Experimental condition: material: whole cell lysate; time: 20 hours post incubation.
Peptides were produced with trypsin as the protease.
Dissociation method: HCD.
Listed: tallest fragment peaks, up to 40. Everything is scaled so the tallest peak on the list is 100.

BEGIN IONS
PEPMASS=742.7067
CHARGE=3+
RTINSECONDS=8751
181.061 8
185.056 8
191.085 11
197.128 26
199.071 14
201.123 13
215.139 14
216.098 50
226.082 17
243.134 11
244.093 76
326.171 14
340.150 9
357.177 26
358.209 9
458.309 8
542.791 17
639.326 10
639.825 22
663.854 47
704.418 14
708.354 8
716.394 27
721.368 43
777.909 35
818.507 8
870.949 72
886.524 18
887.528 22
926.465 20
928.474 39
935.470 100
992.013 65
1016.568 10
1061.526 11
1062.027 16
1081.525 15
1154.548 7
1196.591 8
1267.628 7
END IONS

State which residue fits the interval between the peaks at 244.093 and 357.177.
The residue mass of leucine or isoleucine (L/I) is 113.084, which matches the gap of 113.084.

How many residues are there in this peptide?
Residues: 18.

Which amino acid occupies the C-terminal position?
Arginine (R)

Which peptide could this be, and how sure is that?
NEIEWLDLERPDEELVAR
Probability correct: 99%
Alternatives: n/a

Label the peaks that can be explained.
| m/z | ion |
|---|---|
| 215.14 | internal EI-CO |
| 216.10 | a2 |
| 226.08 | b2-H2O |
| 243.13 | internal EI |
| 244.09 | b2 |
| 340.15 | b3-NH3 |
| 357.18 | b3 |
| 458.31 | y4 |
| 542.79 | y9^2+ |
| 663.85 | y11^2+ |
| 716.39 | y6 |
| 721.37 | y12^2+ |
| 777.91 | y13^2+ |
| 870.95 | y14^2+ |
| 926.47 | y15-H2O^2+ |
| 928.47 | y8 |
| 935.47 | y15^2+ |
| 992.01 | y16^2+ |
| 1196.59 | y10-NH3 |

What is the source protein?
CBS domain protein (CT2000, Q8KAZ8), residues 224 to 241.

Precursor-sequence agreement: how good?
Calculated m/z: 742.7061; error: +0.8 ppm.

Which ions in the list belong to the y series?
y4, y6, y8, y9, y11, y12, y13, y14, y15 and y16.

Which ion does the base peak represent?
The peak at m/z 935.470 belongs to y15^2+, i.e. the last 15 residues (EWLDLERPDEELVAR), charge 2+.